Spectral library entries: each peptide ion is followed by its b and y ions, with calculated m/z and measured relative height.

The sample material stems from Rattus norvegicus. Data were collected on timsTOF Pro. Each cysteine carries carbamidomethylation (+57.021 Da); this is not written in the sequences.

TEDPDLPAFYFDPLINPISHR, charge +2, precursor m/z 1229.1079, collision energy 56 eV
399.210 77.9 (y3)
558.204 46.0 (b5)
609.347 45.1 (y5)
671.288 100.0 (b6)
723.390 62.0 (y6)
836.474 52.2 (y7)
839.378 24.8 (b8)
986.447 34.5 (b9)
1046.611 19.5 (y9)
1149.510 20.3 (b10)
1161.637 59.3 (y10)
1308.706 32.7 (y11)
1411.605 56.6 (b12)
1618.838 19.5 (y13)

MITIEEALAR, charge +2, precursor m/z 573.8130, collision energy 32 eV
246.156 62.6 (y2)
359.240 62.6 (y3)
430.277 100.0 (y4)
588.306 8.7 (b5)
688.362 87.0 (y6)
801.446 42.6 (y7)
902.494 58.3 (y8)

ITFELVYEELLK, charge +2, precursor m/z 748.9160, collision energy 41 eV
260.197 8.6 (y2)
362.207 49.5 (b3)
373.281 64.7 (y3)
491.250 11.4 (b4)
502.324 63.8 (y4)
604.334 20.9 (b5)
631.366 67.6 (y5)
703.403 53.3 (b6)
794.429 100.0 (y6)

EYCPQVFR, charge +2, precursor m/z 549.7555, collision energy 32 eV
322.187 44.0 (y2)
421.256 30.5 (y3)
453.144 39.0 (b3)
549.314 59.6 (y4)
646.367 100.0 (y5)
806.398 80.9 (y6)
969.461 23.4 (y7)

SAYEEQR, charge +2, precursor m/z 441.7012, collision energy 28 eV
303.178 38.8 (y2)
432.220 27.1 (y3)
561.263 79.2 (y4)
724.326 100.0 (y5)
795.363 40.4 (y6)

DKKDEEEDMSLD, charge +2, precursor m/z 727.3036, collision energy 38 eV
244.129 65.3 (b2)
247.129 61.4 (y2)
334.161 59.4 (y3)
465.201 81.2 (y4)
487.251 83.2 (b4)
580.228 56.4 (y5)
616.294 19.8 (b5)
745.336 89.1 (b6)
838.313 77.2 (y7)
874.379 44.6 (b7)
967.356 39.6 (y8)
989.406 100.0 (b8)
1120.446 65.3 (b9)
1207.478 52.5 (b10)
1210.478 39.6 (y10)